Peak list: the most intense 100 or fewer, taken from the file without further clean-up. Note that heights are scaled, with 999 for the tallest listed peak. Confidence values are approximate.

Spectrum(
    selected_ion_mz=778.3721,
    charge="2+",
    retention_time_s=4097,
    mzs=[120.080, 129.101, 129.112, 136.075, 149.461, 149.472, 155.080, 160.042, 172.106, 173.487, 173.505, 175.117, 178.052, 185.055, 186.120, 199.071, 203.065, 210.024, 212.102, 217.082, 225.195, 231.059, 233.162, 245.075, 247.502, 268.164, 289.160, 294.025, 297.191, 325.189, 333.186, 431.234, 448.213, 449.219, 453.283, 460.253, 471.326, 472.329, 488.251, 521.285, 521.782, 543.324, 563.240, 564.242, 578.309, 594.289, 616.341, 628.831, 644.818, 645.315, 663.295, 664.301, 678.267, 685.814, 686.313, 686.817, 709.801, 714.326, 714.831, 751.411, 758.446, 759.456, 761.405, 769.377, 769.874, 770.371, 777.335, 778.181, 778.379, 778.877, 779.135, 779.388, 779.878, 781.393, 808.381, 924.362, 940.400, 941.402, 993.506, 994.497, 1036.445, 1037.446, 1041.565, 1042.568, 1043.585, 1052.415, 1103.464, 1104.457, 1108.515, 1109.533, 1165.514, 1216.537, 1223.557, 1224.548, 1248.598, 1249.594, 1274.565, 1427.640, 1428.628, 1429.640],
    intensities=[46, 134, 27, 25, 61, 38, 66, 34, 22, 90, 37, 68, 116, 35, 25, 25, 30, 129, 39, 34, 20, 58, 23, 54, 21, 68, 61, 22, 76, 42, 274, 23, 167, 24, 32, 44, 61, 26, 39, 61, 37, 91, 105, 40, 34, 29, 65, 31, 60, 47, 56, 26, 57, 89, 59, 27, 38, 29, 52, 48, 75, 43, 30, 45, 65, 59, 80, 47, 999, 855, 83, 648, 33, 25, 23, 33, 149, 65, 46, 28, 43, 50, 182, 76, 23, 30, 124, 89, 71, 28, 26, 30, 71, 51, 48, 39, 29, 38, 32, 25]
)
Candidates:
* KGPGLYYVDDN[Deamidated]GTR - very strong, 99%
Modifications: deamidation on N11 | Molecular formula: C68H102N18O24 | Intensity explained: 27% | Backbone bonds with an ion: 10 of 13 | Protein match: Proteasome subunit beta type-8 (Psmb8, P28063)
Marked peaks: 129.11 imm. R, 136.08 imm. Y, 175.12 y1, 186.12 b2, 212.10 internal GPG, 268.16 internal PGL, 325.19 internal GPGL, 333.19 y3, 431.23 b8-NH3++, 448.21 y4, 449.22 y4 isotope, 453.28 b5, 488.25 b9-H2O++, 563.24 y5, 564.24 y5 isotope, 594.29 internal PGLYY, 616.34 b6, 678.27 y6, 685.81 y12++, 686.31 y12++ isotope, 686.82 y12++ 2nd isotope, 714.33 y13++, 761.41 b7-H2O, 769.38 p-H2O++, 769.87 p-H2O++ isotope, 770.37 p-H2O++ 2nd isotope, 940.40 y8, 941.40 y8 isotope, 993.51 b9, 1103.46 y9, 1108.52 b10, 1216.54 y10, 1223.56 b11, 1427.64 y13

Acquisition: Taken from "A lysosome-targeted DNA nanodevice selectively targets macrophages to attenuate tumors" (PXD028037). Sampled organism(s): Mus musculus. Digestion protease: trypsin. How were the spectra acquired? On Orbitrap Fusion Lumos, using HCD.